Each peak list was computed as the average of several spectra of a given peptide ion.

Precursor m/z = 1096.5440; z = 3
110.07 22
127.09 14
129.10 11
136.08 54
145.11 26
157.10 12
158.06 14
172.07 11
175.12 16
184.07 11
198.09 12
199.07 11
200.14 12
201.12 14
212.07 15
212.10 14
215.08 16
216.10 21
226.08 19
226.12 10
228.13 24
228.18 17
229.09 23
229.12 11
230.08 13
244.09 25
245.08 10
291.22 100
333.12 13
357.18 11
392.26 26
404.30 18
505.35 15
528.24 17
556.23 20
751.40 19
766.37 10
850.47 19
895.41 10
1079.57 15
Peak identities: 145.11 is intact tag, 291.22 is y1, 404.30 is y2, 505.35 is y3, 528.24 is a3, 556.23 is b3, 766.37 is b5, 850.47 is y6, 895.41 is b6, 1079.57 is y8
Call: (itraq4)-S(ph)PFPIEGENTITNPSSSILTQSEETLK(itraq4) (very likely)
Mods: an iTRAQ 4-plex tag on the N-terminus, phosphorylation on S1 and an iTRAQ 4-plex tag on K27 | Monoisotopic mass: 3286.6101 Da | Share of listed intensity explained: 33% | Backbone bonds with an ion: 8 of 26 | Residues whose order the peaks leave open: S1-F3, P4-I5, G7-L19, T20-Q21, S22-E24

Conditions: The sample was taken from Plasmodium falciparum. Fragmentation was done with HCD.